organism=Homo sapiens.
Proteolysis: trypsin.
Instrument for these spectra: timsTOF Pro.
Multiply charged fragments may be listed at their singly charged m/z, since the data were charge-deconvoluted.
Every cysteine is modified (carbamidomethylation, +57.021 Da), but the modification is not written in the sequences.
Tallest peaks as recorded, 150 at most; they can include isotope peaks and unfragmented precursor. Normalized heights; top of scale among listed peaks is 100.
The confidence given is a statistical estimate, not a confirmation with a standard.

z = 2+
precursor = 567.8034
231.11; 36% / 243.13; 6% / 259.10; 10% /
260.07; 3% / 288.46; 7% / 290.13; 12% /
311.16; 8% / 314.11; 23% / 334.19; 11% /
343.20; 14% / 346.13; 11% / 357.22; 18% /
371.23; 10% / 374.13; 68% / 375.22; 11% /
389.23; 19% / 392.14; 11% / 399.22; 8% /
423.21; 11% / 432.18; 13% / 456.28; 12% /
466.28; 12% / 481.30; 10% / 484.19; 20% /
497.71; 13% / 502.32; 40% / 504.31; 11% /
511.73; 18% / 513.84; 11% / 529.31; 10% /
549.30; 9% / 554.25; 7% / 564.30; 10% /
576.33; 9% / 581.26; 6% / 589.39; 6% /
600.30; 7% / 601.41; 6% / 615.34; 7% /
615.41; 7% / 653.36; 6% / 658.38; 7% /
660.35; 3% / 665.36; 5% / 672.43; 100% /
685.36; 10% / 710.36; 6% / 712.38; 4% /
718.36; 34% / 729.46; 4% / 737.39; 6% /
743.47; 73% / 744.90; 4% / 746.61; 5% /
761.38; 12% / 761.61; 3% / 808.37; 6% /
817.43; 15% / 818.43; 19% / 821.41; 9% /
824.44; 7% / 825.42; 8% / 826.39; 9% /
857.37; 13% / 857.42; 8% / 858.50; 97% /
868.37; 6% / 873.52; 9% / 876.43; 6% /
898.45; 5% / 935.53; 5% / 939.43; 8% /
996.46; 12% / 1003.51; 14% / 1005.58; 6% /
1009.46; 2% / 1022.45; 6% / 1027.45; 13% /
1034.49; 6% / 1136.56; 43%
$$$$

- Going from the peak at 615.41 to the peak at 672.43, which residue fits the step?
  For a gap of 57.02, the match is glycine (G), with residue mass 57.02.

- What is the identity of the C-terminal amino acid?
  Lysine, written K.

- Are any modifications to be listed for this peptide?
  Negative.

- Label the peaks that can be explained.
  y3 +ELK 389.23
y4 +I 502.32
y5 +I 615.41
y6 +G 672.43
y7 +A 743.47
y8 +D 858.50
y9 +F 1005.58
b3 +EFD 392.14
y3-H2O 371.23
b2-H2O 259.10
b3-H2O 374.13
b8-H2O 857.42

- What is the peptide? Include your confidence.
  EFDAGIIELK (0.99)

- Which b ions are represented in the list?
  b3.

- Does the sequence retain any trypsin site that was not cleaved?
  Missed cleavages: none.

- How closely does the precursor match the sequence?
  Calculation gives m/z 567.8057, hence an error of -4.0 ppm.